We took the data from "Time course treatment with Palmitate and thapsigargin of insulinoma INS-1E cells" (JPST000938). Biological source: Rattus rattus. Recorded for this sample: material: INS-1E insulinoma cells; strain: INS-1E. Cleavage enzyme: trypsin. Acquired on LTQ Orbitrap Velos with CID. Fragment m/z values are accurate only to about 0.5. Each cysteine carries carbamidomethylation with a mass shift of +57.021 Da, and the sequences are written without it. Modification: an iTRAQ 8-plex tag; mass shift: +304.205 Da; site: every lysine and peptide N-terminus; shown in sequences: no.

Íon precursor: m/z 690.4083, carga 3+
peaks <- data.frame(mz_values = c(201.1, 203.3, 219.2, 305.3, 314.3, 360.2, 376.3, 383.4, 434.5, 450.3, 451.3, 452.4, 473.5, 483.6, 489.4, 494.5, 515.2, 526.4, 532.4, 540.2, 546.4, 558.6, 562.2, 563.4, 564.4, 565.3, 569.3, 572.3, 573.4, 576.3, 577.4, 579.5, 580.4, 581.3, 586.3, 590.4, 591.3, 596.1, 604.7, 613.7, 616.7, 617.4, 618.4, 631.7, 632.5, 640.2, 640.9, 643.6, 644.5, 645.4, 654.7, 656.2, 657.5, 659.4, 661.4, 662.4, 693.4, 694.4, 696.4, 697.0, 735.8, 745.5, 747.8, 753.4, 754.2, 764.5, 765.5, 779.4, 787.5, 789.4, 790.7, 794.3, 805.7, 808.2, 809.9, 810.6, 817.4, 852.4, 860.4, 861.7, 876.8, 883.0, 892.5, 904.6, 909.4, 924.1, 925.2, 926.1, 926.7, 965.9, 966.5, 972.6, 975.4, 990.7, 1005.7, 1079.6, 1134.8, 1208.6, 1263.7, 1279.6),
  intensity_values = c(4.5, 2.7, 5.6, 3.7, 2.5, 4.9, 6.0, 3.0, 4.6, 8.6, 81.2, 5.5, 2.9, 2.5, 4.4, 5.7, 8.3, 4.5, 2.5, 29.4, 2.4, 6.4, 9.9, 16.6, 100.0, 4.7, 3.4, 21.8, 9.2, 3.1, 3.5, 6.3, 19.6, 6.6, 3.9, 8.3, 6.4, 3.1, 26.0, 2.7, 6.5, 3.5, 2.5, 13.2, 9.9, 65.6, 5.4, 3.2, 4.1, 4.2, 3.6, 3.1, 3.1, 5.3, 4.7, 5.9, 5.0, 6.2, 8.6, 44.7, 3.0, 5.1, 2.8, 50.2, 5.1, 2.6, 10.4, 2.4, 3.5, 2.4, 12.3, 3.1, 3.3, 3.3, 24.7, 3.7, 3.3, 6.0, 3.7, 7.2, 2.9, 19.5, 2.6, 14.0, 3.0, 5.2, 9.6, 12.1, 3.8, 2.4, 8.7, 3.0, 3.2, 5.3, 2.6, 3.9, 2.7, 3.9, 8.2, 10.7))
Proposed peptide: EM[+15.9949]IASNIEAIIIK
Confidence: 99%
Alternatives: -
Order not fixed by the main ion series: E1-I3
Peak identities:
y1 +K 451.3
y2 +I 564.4
y4 +II 790.7
y5 +A 861.7
y6 +E 990.7
b3 +EM[+15.9949]I 694.4
b4 +A 765.5
b5 +S 852.4
b6 +N 966.5
b7 +I 1079.6
b7^2+ 540.2
b8 +E 1208.6
b8^2+ 604.7
b9 +A 1279.6
b9^2+ 640.2
b10^2+ +I 697.0
b11^2+ +I 753.4
b2-H2O 563.4
y1 iso1 452.4
y2 iso1 565.3